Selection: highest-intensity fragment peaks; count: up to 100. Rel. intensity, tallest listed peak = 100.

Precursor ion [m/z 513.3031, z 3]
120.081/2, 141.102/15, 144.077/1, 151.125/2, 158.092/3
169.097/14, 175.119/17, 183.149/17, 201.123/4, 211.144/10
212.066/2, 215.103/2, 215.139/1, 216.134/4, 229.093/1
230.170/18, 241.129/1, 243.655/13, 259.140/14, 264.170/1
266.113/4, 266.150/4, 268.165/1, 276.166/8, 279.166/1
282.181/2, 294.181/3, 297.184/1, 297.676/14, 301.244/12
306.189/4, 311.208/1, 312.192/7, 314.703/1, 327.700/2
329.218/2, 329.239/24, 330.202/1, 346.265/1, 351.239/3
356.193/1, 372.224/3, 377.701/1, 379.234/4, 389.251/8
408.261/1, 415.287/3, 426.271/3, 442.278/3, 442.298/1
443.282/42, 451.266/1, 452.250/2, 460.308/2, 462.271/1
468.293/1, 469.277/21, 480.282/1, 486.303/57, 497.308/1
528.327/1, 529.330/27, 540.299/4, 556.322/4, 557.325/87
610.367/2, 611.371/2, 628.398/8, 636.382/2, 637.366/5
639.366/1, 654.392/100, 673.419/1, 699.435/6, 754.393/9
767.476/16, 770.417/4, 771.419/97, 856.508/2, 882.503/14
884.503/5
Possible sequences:
#1 (tmt)-VNNVDLPAPITR | 0.99
Mods: a TMT 6/10/11-plex tag on the N-terminus
Molecular formula: C65[13C]4H117N18[15N]O20
Theoretical neutral mass: 1536.8827 Da
Error: +3.1 ppm
Intensity explained: 88%
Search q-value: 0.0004
Neutral mass: 1536.887 Da
Order not shown by the fragments: P7-A8
Fragment assignments:
175.119 → y1
276.166 → y2
389.251 → y3
486.303 → y4
243.655 → y4(2+)
654.392 → y6
327.700 → y6(2+)
767.476 → y7
882.503 → y8
329.239 → b1
443.282 → b2
557.325 → b3
771.419 → b5
884.503 → b6
158.092 → y1-17
259.140 → y2-17
372.224 → y3-17
468.293 → y4-18
469.277 → y4-17
636.382 → y6-18
637.366 → y6-17
540.299 → b3-17
639.366 → b4-17
754.393 → b5-17
301.244 → a1
415.287 → a2
529.330 → a3
856.508 → a6
141.102 → int(PA-28)
169.097 → int(PA)
183.149 → int(LP-28)
211.144 → int(LP)
215.103 → int(VD)
215.139 → int(IT)
229.093 → int(NN)
266.150 → int(PAP)
282.181 → int(LPA)
294.181 → int(PIT-18)
312.192 → int(PIT)
379.234 → int(LPAP)
480.282 → int(PAPIT)
230.170 → whole tag

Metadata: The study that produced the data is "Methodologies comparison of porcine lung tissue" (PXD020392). Origin (species): Sus scrofa domesticus. For digestion, trypsin was used. For these measurements the instrument was Orbitrap Fusion Lumos and fragmentation was done by HCD.